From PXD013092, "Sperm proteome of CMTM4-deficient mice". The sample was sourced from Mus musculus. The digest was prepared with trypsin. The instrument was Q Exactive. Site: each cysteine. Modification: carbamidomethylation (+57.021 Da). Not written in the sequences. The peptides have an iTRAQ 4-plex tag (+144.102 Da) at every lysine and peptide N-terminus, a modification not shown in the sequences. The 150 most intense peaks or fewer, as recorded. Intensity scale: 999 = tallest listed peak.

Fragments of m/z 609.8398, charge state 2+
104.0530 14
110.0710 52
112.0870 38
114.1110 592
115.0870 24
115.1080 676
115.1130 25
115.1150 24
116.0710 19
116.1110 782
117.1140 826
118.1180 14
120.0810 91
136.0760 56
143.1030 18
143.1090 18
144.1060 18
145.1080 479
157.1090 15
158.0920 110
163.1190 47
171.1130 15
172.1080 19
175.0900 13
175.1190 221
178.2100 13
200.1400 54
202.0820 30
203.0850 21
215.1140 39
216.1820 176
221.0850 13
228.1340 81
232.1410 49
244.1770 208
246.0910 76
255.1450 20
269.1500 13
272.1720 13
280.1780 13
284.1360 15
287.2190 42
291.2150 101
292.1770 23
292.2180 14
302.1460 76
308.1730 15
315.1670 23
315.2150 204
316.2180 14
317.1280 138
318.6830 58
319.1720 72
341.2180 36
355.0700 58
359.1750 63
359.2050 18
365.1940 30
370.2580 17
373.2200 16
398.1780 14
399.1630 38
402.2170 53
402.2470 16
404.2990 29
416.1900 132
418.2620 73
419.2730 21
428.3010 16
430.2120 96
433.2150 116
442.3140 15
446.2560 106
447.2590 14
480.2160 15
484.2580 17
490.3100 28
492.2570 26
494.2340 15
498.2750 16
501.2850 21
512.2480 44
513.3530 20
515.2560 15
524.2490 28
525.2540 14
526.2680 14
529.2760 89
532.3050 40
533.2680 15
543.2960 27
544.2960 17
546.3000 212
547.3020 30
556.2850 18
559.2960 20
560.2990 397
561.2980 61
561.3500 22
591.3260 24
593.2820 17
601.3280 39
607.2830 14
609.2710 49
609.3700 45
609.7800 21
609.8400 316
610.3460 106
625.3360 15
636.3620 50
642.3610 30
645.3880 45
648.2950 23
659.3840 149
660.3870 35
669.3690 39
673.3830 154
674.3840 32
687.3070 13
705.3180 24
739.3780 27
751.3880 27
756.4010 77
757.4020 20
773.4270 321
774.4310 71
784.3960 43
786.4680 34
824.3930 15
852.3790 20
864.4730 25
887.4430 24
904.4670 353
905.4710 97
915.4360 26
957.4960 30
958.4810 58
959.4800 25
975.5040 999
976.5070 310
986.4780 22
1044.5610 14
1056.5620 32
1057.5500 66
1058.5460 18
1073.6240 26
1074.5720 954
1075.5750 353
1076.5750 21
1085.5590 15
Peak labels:
175.12,y1 +R
232.14,y2 +G
319.17,y3 +S
433.22,y4 +N
546.30,y5 +L
659.38,y6 +I
773.43,y7 +N
904.47,y8 +M
975.50,y9 +A
244.18,b1 +V
315.22,b2 +A
446.26,b3 +M
560.30,b4 +N
673.38,b5 +I
786.47,b6 +L
1044.56,b9 +NSG
157.11,y1-H2O
158.09,y1-NH3
215.11,y2-NH3
302.15,y3-NH3
416.19,y4-NH3
529.28,y5-NH3
642.36,y6-NH3
756.40,y7-NH3
887.44,y8-NH3
957.50,y9-H2O
958.48,y9-NH3
216.18,a1
287.22,a2
418.26,a3
532.31,a4
645.39,a5
601.33,parent-NH3^2
609.84,parent^2
175.09,internal-AM-CO
200.14,internal-NI-CO
202.08,internal-NS
203.09,internal-AM
228.13,internal-NI
246.09,internal-MN
315.17,internal-LNS
317.13,internal-AMN
341.22,internal-NIL
359.18,internal-MNI
430.21,internal-AMNI
104.05,immonium M
112.09,immonium R-NH3
145.11,tag ion
114.11,tag reporter
115.11,tag reporter
115.11,tag reporter
115.12,tag reporter
116.11,tag reporter
117.11,tag reporter
118.12,tag reporter iso1
316.22,b2 iso1
447.26,b3 iso1
547.30,y5 iso1
561.30,b4 iso1
610.35,parent^2 iso1
660.39,y6 iso1
674.38,b5 iso1
757.40,y7-NH3 iso1
774.43,y7 iso1
905.47,y8 iso1
959.48,y9-NH3 iso1
976.51,y9 iso1
Candidate: VAMNILNSGR - almost certain
Elemental formula: C48[13C]3H91N16[15N]O15S; Theoretical neutral mass: 1217.6672 Da; Explained intensity: 74%; Backbone bonds with an ion: 9 of 9; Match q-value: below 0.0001; Protein: Complex I assembly factor ACAD9, mitochondrial (Acad9, Q8JZN5); Protein's organism: Mus musculus; Neutral mass: 1217.665 Da